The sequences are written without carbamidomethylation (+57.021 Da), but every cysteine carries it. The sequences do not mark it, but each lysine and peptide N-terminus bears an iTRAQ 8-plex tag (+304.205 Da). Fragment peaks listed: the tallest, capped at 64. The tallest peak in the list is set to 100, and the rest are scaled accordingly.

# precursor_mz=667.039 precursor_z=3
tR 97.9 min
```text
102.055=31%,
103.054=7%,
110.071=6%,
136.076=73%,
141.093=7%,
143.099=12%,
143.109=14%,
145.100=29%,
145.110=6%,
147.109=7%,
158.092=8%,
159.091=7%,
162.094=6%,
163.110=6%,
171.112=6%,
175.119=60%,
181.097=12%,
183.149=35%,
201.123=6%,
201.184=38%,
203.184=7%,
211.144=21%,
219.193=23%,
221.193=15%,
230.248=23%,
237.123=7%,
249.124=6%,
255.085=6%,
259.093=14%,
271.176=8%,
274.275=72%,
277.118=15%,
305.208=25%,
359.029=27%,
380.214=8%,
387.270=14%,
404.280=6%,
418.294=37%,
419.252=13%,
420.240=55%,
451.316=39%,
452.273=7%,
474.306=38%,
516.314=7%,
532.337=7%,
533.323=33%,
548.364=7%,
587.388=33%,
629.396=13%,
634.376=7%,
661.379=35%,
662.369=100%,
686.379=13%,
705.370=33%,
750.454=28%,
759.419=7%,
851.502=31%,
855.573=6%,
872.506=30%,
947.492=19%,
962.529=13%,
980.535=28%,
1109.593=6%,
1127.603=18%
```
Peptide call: N(+0.98)LEPLFETYLSVLR [very strong, 99%]
Mods: deamidation on N1
Calculated monoisotopic mass: 1998.0980 Da
Matched intensity: 53%
Protein match: Keratin, type II cytoskeletal 4 (KRT4, P19013)
Protein's organism: Homo sapiens
Assignments:
102.055,immonium E
136.076,immonium Y
158.092,y1-NH3
175.119,y1
183.149,PL-CO internal
201.123,LS internal
211.144,PL internal
249.124,FE-CO internal
271.176,y2-NH3
277.118,FE internal
387.270,y3
420.240,b1
474.306,y4
533.323,b2
587.388,y5
634.376,a3
662.369,b3
750.454,y6
759.419,b4
851.502,y7
872.506,b5
962.529,y8-H2O
980.535,y8
1109.593,y9-H2O
1127.603,y9

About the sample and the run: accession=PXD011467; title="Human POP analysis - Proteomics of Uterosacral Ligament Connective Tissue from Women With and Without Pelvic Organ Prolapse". The analysed material came from Homo sapiens. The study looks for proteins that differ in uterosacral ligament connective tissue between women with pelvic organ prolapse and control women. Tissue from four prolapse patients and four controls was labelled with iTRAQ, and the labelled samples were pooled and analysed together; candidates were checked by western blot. Experimental condition: material: uterosacral ligament connective tissue. The digest was prepared with trypsin. MS instrument: Q Exactive.